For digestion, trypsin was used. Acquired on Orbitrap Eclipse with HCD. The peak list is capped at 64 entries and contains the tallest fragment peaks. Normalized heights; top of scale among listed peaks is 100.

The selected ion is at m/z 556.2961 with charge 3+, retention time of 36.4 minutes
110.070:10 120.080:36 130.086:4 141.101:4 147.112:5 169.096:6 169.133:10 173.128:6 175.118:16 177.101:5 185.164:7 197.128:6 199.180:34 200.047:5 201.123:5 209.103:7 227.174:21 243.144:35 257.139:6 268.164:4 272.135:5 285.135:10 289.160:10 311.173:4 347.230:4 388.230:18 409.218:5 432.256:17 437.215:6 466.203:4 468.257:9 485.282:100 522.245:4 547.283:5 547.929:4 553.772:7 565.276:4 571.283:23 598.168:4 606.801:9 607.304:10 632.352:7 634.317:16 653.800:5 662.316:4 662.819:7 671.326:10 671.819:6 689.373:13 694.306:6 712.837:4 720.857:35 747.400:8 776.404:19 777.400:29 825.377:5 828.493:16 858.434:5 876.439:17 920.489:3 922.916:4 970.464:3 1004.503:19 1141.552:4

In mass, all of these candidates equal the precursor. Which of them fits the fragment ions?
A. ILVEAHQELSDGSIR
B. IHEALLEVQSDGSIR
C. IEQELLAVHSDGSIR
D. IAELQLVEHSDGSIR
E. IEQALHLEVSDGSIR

Best fit: A
In terms of matched b and y ions, the counts are 15 for A, 5 for B, 5 for C, 5 for D and 5 for E.

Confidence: confident, 99%
Annotation:
- y1+, 175.118
- y4+, 432.256
- y5+, 547.283
- y6+, 634.317
- y7+, 747.400
- y8+, 876.439
- y9+, 1004.503
- y10+, 1141.552
- y10++, 571.283
- y11++, 606.801
- y12++, 671.326
- y13++, 720.857
- y14++, 777.400
- b2+, 227.174
- b8+, 920.489
- y8-H2O+, 858.434
- y12-H2O++, 662.316
- y12-NH3++, 662.819
- a2+, 199.180
- int VEAH, 437.215
- int EAHQ, 466.203
- Imm-H, 110.070
- y11++ isotope, 607.304